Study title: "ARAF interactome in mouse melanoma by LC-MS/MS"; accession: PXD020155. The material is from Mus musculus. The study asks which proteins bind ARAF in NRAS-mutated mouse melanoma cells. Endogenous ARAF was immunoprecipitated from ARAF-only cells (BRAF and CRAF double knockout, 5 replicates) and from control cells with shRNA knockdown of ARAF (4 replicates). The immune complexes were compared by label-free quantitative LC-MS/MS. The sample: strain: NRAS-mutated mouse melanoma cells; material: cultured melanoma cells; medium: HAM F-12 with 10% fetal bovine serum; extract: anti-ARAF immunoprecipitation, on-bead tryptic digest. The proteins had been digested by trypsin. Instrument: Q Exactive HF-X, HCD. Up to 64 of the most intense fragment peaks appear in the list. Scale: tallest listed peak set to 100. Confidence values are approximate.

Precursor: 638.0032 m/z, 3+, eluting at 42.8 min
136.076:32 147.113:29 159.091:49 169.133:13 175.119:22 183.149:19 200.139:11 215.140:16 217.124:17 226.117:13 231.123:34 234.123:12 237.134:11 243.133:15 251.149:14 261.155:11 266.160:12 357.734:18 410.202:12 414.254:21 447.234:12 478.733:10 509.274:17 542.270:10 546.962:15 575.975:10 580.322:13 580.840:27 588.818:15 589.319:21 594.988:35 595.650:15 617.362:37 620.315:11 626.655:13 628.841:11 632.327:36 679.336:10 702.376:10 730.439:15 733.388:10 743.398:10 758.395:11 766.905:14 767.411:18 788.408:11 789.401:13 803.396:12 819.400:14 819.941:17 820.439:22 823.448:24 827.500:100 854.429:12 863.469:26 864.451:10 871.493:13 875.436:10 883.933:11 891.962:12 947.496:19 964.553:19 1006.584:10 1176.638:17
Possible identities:
- WSHLRGPFKEVQWNK 90%
Modifications: none
Calculated mass: 1910.9904 Da
Intensity explained: 22%
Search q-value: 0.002
Organism: Mus musculus
Measured neutral mass: 1910.988 Da
Labelled peaks: y1 (147.113) | imm(W) (159.091) | y2 (261.155) | y3 (447.234) | y13+++ (546.962) | y14+++ (575.975) | prec-NH3+++ (632.327) | b12++ (733.388) | y6 (803.396) | y13++ (819.941) | y13++ iso1 (820.439) | y14++ (863.469)
Likely also present: KHLEINPDHPIVETLR (3+, m/z 637.69): y1 (175.119) | b2 (266.160) | y5 (617.362) | y6 (730.439) | y7 (827.500) | b8 (947.496) | y8 (964.553) | y10 (1176.638)